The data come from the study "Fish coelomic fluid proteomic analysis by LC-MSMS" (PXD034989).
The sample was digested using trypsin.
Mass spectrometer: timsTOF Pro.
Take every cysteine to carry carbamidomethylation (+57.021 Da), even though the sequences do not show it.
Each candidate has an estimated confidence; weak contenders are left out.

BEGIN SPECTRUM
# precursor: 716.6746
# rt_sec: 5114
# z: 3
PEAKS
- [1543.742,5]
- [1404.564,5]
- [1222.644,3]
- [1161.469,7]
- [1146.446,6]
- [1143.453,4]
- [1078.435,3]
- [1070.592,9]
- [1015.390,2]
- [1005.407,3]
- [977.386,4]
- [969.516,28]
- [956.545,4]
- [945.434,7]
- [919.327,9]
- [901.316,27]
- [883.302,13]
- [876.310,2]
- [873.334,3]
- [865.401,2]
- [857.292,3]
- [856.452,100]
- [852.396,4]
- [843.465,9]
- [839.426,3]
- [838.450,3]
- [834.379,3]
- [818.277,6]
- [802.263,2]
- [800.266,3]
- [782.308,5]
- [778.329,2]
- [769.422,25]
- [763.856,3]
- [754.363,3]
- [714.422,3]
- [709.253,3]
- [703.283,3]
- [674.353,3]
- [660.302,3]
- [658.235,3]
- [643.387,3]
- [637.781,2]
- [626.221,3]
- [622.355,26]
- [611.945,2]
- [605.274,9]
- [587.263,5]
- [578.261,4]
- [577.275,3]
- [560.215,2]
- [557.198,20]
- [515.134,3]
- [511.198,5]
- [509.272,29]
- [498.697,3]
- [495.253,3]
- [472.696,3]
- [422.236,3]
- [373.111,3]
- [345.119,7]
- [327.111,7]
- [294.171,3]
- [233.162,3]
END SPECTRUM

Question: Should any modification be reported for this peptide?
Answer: No, nothing to report.

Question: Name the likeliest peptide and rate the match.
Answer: FLPSCPDCTTISFISQFK (confident, 99%)

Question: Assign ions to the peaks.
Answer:
mz,ion
233.162,a2
327.111,PSC-H2O internal
345.119,PSC internal
422.236,y3
509.272,y4
557.198,PSCPD internal
587.263,b5-H2O
605.274,b5
622.355,y5
763.856,y13-NH3(2+)
769.422,y6
838.450,y7-H2O
839.426,y7-NH3
852.396,y14(2+)
856.452,y7
977.386,b8
1070.592,y9
1078.435,b9
1161.469,b10-H2O
1543.742,y13
Probable second peptide in the scan: EAM[Oxidation]QLEAGAGVAIR [z=2] - y7 643.387, y8 714.422, y9 843.465, y10 956.545